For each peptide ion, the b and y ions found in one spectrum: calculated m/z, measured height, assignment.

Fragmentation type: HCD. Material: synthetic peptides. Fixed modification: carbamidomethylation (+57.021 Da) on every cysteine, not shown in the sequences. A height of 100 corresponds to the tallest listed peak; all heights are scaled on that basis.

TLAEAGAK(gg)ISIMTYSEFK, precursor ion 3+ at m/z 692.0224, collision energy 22
147.113|6 "y1"
215.139|36 "b2"
286.176|10 "b3"
415.219|9 "b4"
453.207|3 "y7(2+)"
485.272|4 "b9(2+)"
486.256|4 "b5"
509.749|2 "y8(2+)"
510.256|6 "y4"
528.788|5 "b10(2+)"
614.314|6 "b7"
673.319|16 "y5"
701.374|3 "b13(2+)"
730.876|4 "y11(2+)"
766.395|7 "y12(2+)"
774.367|19 "y6"
794.906|17 "y13(2+)"
830.424|22 "y14(2+)"
856.452|3 "b8"
894.945|18 "y15(2+)"
905.407|33 "y7"
930.464|100 "y16(2+)"
1018.491|8 "y8"
1056.568|6 "b10"
1105.523|22 "y9"
1218.608|7 "y10"

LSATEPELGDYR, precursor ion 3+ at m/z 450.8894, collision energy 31
175.119|13 "y1"
201.123|8 "b2"
272.160|1 "b3"
312.161|3 "y5(2+)"
338.182|100 "y2"
425.209|11 "y7(2+)"
453.209|7 "y3"
502.251|10 "b5"
510.231|52 "y4"
623.315|42 "y5"
728.346|2 "b7"
752.357|13 "y6"
849.410|13 "y7"

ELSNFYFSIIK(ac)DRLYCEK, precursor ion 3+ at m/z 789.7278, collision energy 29
147.113|7 "y1"
243.134|15 "b2"
276.155|5 "y2"
434.721|2 "y6(2+)"
436.186|13 "y3"
577.287|7 "y8(2+)"
591.277|2 "b5"
599.249|5 "y4"
633.829|14 "y9(2+)"
690.371|13 "y10(2+)"
733.887|51 "y11(2+)"
807.421|100 "y12(2+)"
868.435|11 "y6"
888.953|95 "y13(2+)"
962.487|27 "y14(2+)"
983.461|7 "y7"
1019.509|18 "y15(2+)"
1063.025|46 "y16(2+)"
1119.567|2 "y17(2+)"
1153.567|13 "y8"
1266.651|15 "y9"
1379.735|2 "y10"
1466.767|7 "y11"